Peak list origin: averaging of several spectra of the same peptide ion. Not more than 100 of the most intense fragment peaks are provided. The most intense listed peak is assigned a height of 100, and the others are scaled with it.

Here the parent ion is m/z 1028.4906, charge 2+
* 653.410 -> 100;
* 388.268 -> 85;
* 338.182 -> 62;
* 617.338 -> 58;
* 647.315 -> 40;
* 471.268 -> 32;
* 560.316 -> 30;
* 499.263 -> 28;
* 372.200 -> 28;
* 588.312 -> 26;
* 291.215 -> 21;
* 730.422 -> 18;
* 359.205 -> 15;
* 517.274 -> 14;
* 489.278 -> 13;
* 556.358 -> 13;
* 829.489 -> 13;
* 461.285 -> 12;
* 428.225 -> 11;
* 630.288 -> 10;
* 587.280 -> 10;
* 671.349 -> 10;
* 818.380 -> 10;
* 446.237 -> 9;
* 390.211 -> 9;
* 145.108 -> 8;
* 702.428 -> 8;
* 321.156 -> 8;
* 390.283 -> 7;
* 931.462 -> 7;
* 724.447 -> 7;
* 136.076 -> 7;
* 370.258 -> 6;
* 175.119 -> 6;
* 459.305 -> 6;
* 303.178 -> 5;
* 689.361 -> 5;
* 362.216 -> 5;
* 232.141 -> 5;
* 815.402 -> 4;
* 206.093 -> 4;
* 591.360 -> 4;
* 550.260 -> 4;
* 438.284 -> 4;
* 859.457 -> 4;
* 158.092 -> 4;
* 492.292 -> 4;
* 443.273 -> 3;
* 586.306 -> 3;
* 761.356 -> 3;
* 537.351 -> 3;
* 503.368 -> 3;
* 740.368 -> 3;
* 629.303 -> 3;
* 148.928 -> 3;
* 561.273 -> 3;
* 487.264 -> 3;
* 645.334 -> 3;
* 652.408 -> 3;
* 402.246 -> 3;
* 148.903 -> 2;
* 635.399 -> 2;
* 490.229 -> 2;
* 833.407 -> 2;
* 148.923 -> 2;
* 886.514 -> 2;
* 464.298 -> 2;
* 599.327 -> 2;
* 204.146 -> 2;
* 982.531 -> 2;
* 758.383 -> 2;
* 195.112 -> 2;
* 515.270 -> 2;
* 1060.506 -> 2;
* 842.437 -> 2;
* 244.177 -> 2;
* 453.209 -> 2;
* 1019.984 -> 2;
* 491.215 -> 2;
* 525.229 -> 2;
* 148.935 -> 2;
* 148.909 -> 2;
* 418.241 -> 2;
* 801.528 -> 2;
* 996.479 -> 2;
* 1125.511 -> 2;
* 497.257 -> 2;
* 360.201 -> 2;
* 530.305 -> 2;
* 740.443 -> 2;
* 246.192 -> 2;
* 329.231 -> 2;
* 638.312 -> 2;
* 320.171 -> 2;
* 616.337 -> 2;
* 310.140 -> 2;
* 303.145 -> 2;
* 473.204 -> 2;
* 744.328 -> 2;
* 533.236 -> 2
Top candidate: (+144.10)-VDSAATSGYEIGNPPDYR
Confidence: 99%
Mods: an iTRAQ 4-plex tag on the N-terminus
Monoisotopic mass: 2054.9667 Da
Matched intensity: 40%
Bonds covered: 16 of 17
Stretches of unproven order: S7-G8
Fragment annotation:
- Y immonium, 136.076
- intact tag, 145.108
- y1-NH3, 158.092
- y1, 175.119
- b1, 244.177
- int(PPD), 310.140
- y2-H2O, 320.171
- y2-NH3, 321.156
- y2, 338.182
- b2, 359.205
- b2 13C, 360.201
- a3, 418.241
- b3-H2O, 428.225
- b3, 446.237
- y3, 453.209
- int(PPDY), 473.204
- a4, 489.278
- b4-H2O, 499.263
- b4, 517.274
- y4-NH3, 533.236
- y4, 550.260
- a5, 560.316
- b5, 588.312
- y5-H2O, 629.303
- y5-NH3, 630.288
- y5, 647.315
- b6-H2O, 671.349
- b6, 689.361
- y6-NH3, 744.328
- b7-H2O, 758.383
- y6, 761.356
- b8-H2O, 815.402
- y7, 818.380
- b8, 833.407
- y8, 931.462
- b9, 996.479
- parent-NH3²⁺, 1019.984
- y9, 1060.506
- b10, 1125.511

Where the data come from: Biological source: Plasmodium falciparum. Tandem mass spectra were obtained by HCD.